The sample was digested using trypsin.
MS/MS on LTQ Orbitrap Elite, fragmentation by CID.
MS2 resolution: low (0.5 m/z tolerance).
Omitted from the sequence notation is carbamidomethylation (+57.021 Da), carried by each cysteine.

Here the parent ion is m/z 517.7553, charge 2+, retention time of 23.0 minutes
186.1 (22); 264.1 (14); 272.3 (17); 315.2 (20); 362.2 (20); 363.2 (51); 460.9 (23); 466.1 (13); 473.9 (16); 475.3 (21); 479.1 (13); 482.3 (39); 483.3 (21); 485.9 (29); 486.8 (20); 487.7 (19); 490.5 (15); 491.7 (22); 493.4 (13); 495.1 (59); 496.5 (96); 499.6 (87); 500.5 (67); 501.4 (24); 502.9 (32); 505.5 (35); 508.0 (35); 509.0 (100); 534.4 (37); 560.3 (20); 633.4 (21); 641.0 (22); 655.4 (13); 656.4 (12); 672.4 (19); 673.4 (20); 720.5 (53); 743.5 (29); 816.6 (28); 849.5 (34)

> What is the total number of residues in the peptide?
A total of 9 residues.

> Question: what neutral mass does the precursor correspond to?
Neutral mass = 2 × (m/z − 1.00728) = 1033.496 Da.

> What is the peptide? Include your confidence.
NAESVK(+43.01)GMR
Assignment confidence: 0.90

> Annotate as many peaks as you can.
509.0 precursor-H2O²⁺; 720.5 y6; 363.2 y3; 534.4 y4; 849.5 y7; 460.9 y8²⁺; 186.1 b2; 633.4 y5; 315.2 b3; 672.4 b6; 655.4 b6-NH3

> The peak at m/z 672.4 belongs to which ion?
The signal at m/z 672.4 corresponds to b6, namely the first 6 residues (NAESVK), charge 1+.

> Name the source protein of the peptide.
Myosin-6 (Myh6, Q02566), residues 1835 to 1843 (shared; other genes: 1).

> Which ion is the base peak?
The m/z 509.0 peak is precursor-H2O²⁺, meaning the whole peptide after loss of water.

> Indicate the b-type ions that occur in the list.
b2, b3 and b6.